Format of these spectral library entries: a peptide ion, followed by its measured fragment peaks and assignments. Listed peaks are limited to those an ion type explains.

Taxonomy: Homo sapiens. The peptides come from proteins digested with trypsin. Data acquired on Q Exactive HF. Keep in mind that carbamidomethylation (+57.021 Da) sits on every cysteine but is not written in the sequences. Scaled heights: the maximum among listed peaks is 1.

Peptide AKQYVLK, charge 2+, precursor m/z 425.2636
(129.102,1.00) = y1-18;
(130.086,0.17) = y1-17;
(136.076,0.04) = immonium Y;
(147.113,0.23) = y1;
(183.112,0.03) = b2-17;
(200.139,0.07) = b2;
(242.185,0.02) = y2-18;
(260.196,0.11) = y2;
(328.199,0.02) = b3;
(381.231,0.04) = y6-17(2+);
(389.742,0.09) = y6(2+);
(391.195,0.08) = internal-QYV;
(416.742,0.03) = precursor-17(2+);
(491.258,0.02) = b4;
(522.323,0.03) = y4;
(633.363,0.11) = y5-17;
(650.385,0.11) = y5
Conf.: almost certain

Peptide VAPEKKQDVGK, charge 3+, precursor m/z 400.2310
(129.102,1.00) = y1-18;
(130.086,0.18) = y1-17;
(143.118,0.78) = a2;
(147.113,0.20) = y1;
(171.113,0.14) = b2;
(199.108,0.16) = internal-PE-28;
(204.134,0.22) = y2;
(227.103,0.15) = internal-PE;
(303.204,0.18) = y3;
(343.528,0.44) = y9(3+);
(514.790,0.42) = y9(2+);
(674.377,0.15) = y6
Conf.: almost certain

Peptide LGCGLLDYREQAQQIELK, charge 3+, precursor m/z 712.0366
(101.072,0.11) = immonium Q;
(129.102,0.50) = y1-18;
(130.086,0.25) = y1-17;
(133.043,0.72) = immonium C(cam);
(136.076,0.07) = immonium Y;
(143.118,0.25) = a2;
(147.113,0.46) = y1;
(171.113,0.28) = b2;
(190.065,0.06) = internal-GC-28;
(215.139,0.06) = internal-IE-28;
(218.060,0.34) = internal-GC;
(242.186,0.07) = y2-18;
(243.134,0.06) = internal-IE;
(260.197,0.54) = y2;
(275.080,0.21) = internal-GCG;
(303.148,0.16) = a3;
(331.143,0.60) = b3;
(360.169,0.16) = a4;
(371.233,0.22) = y3-18;
(388.164,0.14) = b4;
(389.240,0.19) = y3;
(703.376,1.00) = y11(2+);
(760.889,0.43) = y12(2+);
(817.432,0.58) = y13(2+);
(873.971,0.24) = y14(2+);
(902.483,0.60) = y15(2+);
(982.491,0.11) = y16(2+);
(1011.008,0.46) = y17(2+)
Conf.: almost certain